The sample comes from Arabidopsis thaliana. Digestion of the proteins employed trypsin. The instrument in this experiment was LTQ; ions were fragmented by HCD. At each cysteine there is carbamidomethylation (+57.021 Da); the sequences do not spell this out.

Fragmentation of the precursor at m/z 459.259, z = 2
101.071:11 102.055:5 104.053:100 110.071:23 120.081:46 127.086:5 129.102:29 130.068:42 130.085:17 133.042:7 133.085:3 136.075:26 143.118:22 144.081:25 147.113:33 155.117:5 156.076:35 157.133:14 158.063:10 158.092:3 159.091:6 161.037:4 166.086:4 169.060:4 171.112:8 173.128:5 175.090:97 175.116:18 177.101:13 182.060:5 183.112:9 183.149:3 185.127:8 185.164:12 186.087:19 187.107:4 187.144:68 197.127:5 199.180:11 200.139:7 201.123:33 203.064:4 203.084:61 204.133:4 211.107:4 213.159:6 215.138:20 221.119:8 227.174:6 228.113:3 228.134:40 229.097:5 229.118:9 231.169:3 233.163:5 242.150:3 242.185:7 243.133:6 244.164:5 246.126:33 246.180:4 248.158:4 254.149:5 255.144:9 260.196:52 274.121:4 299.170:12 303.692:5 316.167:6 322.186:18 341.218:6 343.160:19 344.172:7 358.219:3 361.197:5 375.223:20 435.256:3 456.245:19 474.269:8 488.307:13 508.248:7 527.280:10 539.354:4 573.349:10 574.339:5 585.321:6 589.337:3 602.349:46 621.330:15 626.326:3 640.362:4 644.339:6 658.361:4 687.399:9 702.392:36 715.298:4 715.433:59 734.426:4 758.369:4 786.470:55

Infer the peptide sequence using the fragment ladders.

The neutral mass of the precursor (m/z 459.259, 2+) is 916.503 Da.

Take water plus a proton (19.018) as the start and read the y series from the C-terminus:
y1 147.113: +128.095 = K
y2 260.196: +113.083 = L/I
y3 375.223: +115.027 = D
y4 488.307: +113.084 = L/I
y5 602.349: +114.042 = N
y6 715.433: +113.084 = L/I
y7 786.470: +71.037 = A
From the final y ion to the whole peptide (MH+): 131.04 = M

Reading from the N-terminal end, the b series starts at a proton (1.007):
b2 203.084: +202.077 = a gap, perhaps A + M, or D + S, or T + T
b3 316.167: +113.083 = L/I

Result: MAINLDLK, 916.505 Da (calculated). Telling L from I takes more than these masses.

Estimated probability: 0.99
Assigned peaks:
147.113  y1
260.196  y2
375.223  y3
488.307  y4
602.349  y5
715.433  y6
358.219  y6^2
786.470  y7
203.084  b2
316.167  b3
129.102  y1-18
130.085  y1-17
242.185  y2-18
585.321  y5-17
175.090  a2
299.170  AIN internal
341.218  INL internal
343.160  NLD internal
456.245  INLD internal
104.053  M immonium